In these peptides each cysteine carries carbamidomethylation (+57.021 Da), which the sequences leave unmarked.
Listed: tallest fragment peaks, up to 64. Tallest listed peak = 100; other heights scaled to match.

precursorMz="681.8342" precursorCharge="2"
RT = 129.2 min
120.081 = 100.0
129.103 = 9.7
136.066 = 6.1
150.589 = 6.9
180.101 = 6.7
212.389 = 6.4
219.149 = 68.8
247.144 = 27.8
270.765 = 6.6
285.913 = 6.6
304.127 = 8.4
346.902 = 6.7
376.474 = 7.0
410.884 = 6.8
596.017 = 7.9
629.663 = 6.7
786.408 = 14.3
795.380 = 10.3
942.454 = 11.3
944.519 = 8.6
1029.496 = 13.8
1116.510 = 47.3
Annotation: {"120.081": "immonium F", "129.103": "y1-18", "219.149": "a2", "247.144": "b2", "795.380": "y6", "942.454": "y7", "1029.496": "y8", "1116.510": "y9"}
ID: VFSSFNEELYK
Match probability: 90%
Modifications: none
Elemental formula: C64H91N13O20
Intensity explained: 73%
Backbone bonds with an ion: 4 of 10
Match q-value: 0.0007
Precursor neutral mass: 1361.654 Da
Residues the ladder does not order: V1-F2, N6-K11

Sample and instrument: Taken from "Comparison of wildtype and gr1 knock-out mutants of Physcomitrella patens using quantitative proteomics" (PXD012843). Organism of origin: Physcomitrium patens. Conditions of this sample: material: protonema; treatment: high light; time: 1 h; mixed genotypes: wild type background (plastid roGFP2 sensor line) and gr1 knockout. Digestion of the proteins employed trypsin. The mass spectrometer used was Q Exactive, with HCD as the fragmentation method.